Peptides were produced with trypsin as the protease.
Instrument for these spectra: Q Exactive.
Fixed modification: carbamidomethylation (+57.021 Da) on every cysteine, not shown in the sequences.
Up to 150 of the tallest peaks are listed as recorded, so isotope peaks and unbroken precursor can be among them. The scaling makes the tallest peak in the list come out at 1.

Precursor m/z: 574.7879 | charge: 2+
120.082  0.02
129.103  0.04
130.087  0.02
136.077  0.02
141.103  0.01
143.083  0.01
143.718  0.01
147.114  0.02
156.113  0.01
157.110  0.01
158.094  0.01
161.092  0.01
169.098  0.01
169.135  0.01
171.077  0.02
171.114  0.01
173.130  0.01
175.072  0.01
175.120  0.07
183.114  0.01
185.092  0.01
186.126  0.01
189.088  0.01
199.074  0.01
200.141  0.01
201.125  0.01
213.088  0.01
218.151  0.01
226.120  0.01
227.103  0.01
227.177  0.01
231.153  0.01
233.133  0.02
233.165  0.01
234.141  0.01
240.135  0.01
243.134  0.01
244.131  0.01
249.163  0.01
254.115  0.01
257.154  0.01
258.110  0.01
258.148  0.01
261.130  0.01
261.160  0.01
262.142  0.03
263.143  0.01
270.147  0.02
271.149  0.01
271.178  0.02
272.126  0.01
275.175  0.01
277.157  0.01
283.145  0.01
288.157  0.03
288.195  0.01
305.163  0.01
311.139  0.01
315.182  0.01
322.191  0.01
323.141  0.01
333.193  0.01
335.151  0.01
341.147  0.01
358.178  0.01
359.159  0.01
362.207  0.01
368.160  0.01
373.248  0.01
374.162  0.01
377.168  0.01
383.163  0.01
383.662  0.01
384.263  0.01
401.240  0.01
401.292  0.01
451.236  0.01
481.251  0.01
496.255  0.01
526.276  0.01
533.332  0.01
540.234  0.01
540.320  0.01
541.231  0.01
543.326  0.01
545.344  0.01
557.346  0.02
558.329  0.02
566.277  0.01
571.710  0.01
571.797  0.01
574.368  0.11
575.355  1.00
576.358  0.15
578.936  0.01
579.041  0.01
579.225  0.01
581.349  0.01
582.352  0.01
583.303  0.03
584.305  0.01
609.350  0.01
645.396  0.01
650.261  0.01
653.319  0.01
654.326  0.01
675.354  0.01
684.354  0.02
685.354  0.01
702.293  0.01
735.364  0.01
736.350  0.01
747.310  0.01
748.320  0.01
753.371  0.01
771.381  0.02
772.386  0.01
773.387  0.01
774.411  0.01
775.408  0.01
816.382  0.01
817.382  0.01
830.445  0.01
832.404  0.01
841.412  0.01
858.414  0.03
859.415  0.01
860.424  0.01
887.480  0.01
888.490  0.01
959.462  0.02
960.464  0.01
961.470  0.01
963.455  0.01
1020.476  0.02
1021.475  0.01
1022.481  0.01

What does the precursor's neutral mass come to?
1147.561 Da, where the mass equals 2 times (m/z − 1.00728).

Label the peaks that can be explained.
y(1) = 147.114, y(2) = 262.142, y(3) = 377.168, y(4) = 540.234, y(5) = 653.319, y(6) = 816.382, y(7) = 963.455, y(8) = 1020.476, b(2) = 186.126, b(3) = 333.193, b(4) = 496.255, b(5) = 609.350, y(1)-H2O = 129.103, y(1)-NH3 = 130.087, y(2)-H2O = 244.131, y(3)-H2O = 359.159, b(2)-NH3 = 169.098, b(3)-H2O = 315.182, a(5) = 581.349, precursor-NH3++ = 566.277, internal GFYL = 481.251, immonium F = 120.082, immonium Y = 136.077, y(2) isotope = 263.143, a(5) isotope = 582.352, y(5) isotope = 654.326, y(6) isotope = 817.382, y(8) isotope = 1021.475, y(8) 2nd isotope = 1022.481

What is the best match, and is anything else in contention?
KGFYLYDDK, confident, 99%

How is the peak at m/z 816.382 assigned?
The peak at m/z 816.382 is the ion y(6), which here means the last 6 residues (YLYDDK), charge 1+.

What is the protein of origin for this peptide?
Peroxisomal fatty acid beta-oxidation multifunctional protein MFP2 (MFP2, Q9ZPI5), residues 583 to 591 (not unique: other genes encoding it, 2).

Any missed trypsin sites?
1; cleavage was missed after K1.